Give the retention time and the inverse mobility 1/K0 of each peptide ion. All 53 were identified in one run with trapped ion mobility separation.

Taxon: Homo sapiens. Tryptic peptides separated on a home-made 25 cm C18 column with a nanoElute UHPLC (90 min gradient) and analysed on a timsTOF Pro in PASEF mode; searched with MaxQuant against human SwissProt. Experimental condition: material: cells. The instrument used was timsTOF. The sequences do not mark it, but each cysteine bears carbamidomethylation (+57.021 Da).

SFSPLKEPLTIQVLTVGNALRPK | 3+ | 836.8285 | 77.7 min | 1.139
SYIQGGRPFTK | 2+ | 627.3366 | 20.7 min | 0.940
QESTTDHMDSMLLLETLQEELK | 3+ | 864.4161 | 84.7 min | 1.001
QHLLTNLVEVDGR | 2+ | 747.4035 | 44.8 min | 1.022
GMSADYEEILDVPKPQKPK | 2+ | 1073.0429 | 48.1 min | 1.314
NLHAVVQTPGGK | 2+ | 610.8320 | 16.3 min | 0.920
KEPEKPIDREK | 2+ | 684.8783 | 6.5 min | 0.952
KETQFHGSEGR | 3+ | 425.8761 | 6.6 min | 0.757
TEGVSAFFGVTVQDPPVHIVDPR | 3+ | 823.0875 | 77.2 min | 0.964
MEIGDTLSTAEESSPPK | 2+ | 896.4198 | 42.6 min | 1.122
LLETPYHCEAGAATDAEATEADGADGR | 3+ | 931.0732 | 34.9 min | 1.008
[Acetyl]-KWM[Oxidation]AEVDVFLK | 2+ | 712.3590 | 73.6 min | 1.032
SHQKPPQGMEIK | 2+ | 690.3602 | 8.9 min | 0.976
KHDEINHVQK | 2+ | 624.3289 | 6.3 min | 0.918
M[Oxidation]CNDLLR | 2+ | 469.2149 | 18.9 min | 0.840
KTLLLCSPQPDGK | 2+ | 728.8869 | 27.5 min | 1.015
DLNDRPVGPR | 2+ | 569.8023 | 13.3 min | 0.889
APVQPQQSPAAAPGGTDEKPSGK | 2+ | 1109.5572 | 13.3 min | 1.177
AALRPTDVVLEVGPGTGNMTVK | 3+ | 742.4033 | 57.5 min | 1.042
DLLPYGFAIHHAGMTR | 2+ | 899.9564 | 55.4 min | 1.199
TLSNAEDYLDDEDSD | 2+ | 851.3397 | 45.3 min | 1.067
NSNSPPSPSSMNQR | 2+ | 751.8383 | 12.6 min | 0.991
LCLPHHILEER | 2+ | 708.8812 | 33.9 min | 1.011
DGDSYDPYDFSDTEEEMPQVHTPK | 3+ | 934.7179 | 55.5 min | 1.039
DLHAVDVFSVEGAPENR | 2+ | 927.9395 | 55.3 min | 1.143
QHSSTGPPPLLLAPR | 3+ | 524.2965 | 43.8 min | 0.759
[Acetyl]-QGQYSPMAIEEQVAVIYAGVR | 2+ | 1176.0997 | 87.6 min | 1.317
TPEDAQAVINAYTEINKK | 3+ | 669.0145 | 54.2 min | 0.960
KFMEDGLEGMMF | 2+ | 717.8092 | 77.6 min | 0.991
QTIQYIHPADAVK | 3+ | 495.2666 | 29.8 min | 0.827
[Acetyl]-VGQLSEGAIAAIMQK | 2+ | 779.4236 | 87.1 min | 1.134
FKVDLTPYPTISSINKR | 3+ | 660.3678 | 53.6 min | 0.988
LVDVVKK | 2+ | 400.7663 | 11.4 min | 0.758
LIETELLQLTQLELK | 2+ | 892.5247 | 86.3 min | 1.164
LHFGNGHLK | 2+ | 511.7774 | 17.3 min | 0.880
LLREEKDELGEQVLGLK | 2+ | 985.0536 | 45.3 min | 1.223
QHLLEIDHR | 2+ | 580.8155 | 17.1 min | 0.907
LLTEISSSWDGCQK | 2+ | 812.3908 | 49.6 min | 1.067
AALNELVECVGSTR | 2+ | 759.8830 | 55.1 min | 1.023
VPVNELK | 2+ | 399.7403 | 16.2 min | 0.775
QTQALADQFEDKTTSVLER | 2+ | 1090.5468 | 49.2 min | 1.262
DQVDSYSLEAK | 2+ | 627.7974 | 26.7 min | 0.950
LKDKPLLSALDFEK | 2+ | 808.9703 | 51.5 min | 1.097
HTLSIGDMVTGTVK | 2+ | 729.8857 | 48.7 min | 1.021
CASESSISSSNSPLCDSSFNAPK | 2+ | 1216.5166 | 41.6 min | 1.259
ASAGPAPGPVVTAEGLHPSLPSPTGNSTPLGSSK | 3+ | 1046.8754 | 59.0 min | 1.069
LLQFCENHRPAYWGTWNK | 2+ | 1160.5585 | 50.7 min | 1.282
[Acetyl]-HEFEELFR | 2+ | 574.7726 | 59.9 min | 0.905
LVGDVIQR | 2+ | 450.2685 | 26.7 min | 0.807
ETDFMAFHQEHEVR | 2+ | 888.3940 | 30.8 min | 1.147
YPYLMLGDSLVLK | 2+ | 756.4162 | 81.0 min | 1.069
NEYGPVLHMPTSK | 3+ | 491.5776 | 36.5 min | 0.810
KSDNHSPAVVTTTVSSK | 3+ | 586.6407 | 11.6 min | 0.830